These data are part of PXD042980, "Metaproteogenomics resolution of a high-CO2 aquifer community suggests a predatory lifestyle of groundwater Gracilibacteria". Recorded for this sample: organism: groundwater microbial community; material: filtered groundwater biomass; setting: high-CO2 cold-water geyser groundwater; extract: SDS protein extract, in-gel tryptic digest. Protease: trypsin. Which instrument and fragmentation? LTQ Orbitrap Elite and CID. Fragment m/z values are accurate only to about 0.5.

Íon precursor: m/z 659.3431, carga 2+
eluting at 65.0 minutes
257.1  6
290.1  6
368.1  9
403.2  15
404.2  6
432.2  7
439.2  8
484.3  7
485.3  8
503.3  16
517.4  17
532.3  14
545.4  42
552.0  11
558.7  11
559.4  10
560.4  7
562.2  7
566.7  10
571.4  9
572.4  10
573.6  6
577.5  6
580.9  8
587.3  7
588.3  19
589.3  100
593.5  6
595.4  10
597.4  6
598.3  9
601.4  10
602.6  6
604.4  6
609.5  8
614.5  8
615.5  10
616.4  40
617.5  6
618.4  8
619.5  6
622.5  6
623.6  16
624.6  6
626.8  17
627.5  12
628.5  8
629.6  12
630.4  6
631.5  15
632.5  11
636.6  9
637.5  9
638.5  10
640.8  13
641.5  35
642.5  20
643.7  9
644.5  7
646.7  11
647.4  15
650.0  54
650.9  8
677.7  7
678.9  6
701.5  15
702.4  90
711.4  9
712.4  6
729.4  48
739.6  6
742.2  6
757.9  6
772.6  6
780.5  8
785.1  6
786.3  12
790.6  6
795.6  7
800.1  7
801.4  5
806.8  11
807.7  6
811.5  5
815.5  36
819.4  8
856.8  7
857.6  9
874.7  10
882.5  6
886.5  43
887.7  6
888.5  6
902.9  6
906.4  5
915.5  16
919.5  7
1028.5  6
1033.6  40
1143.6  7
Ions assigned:
290.1	y2 +DR
403.2	y3 +L
532.3	y4 +E
589.3	y5 +G
702.4	y6 +L
815.5	y7 +I
886.5	y8 +A
1033.6	y9 +M[Oxidation]
517.4	y9 2+
595.4	y11 2+ +GV
432.2	b5
503.3	b6 +A
616.4	b7 +I
729.4	b8 +L
786.3	b9 +G
915.5	b10 +E
1028.5	b11 +L
1143.6	b12 +D
485.3	b6-H2O
598.3	b7-H2O
711.4	b8-H2O
257.1	a4
588.3	a7
701.5	a8
650.0	precursor-H2O 2+
617.5	b7 M+1
887.7	y8 M+1
Peptide matches:
* AGGVM[Oxidation]AILGELDR: 0.99
Precursor error: -3.2 ppm; Explained intensity: 49%; Measured neutral mass: 1316.672 Da; Residues whose order the peaks leave open: A1-G2, G3-V4